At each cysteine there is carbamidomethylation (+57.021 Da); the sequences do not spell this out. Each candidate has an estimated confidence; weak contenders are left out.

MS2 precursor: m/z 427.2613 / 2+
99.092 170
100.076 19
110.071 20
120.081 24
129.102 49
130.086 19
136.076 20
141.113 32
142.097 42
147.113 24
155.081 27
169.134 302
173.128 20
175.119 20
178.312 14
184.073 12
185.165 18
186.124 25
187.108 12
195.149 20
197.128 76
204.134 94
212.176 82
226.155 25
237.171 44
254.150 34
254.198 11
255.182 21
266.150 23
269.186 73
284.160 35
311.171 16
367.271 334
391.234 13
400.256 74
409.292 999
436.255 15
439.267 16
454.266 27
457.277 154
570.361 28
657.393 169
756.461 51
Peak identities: 147.113: y1, 657.393: y6, 197.128: b2, 129.102: y1-H2O, 130.086: y1-NH3, 454.266: y4-H2O, 169.134: a2
Peptide matches:
  VPKGPEVK | 0.35
Measured neutral mass: 852.508 Da

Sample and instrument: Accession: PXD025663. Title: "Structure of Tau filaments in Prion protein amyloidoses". Origin (species): Homo sapiens. The sample: material: frontal cortex; clinical group: Alzheimer disease; extract: sarkosyl-insoluble Tau fraction. Proteins were cut into peptides with trypsin. The measurements used Orbitrap Fusion Lumos as the mass spectrometer and HCD for fragmentation.